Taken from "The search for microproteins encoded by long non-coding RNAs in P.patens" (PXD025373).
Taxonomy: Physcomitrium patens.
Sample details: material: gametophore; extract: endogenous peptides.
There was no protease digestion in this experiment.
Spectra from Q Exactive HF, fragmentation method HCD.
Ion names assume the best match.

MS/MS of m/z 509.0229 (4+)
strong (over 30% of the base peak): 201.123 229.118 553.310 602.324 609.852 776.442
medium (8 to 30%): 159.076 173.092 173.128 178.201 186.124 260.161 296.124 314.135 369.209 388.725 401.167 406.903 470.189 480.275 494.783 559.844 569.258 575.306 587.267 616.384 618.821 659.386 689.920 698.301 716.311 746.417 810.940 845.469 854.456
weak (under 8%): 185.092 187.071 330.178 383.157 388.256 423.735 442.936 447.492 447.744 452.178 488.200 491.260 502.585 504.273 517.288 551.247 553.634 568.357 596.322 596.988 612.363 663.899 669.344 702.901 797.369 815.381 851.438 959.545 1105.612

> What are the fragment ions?
260.161 y2, 388.256 y3, 776.442 y7, 388.725 y7^2, 1105.612 y11, 553.310 y11^2, 369.209 y11^3, 609.852 y12^2, 406.903 y12^3, 659.386 y13^2, 702.901 y14^2, 746.417 y15^2, 810.940 y16^2, 854.456 y17^2, 602.324 y18^3, 229.118 b2, 716.311 b7, 815.381 b8, 698.301 b7-H2O, 797.369 b8-H2O, 201.123 a2, 185.092 internal-PS, 186.124 internal-GK, 296.124 internal-EPS-H2O, 314.135 internal-EPS, 330.178 internal-SGGK, 401.167 internal-PSES, 488.200 internal-PSESS, 517.288 internal-PGPHK, 587.267 internal-PSESSV

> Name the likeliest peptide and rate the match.
VEPSESSVLSGGKPGPHKIQ, 0.99

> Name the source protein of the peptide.
Cysteine synthase (LOC112295490, A0A2K1IZX4), residues 278 to 297.

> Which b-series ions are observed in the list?
b2, b7 and b8.

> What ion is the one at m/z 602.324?
Ion: y18^3. m/z: 602.324. Corresponds to the last 18 residues (PSESSVLSGGKPGPHKIQ), charge 3+.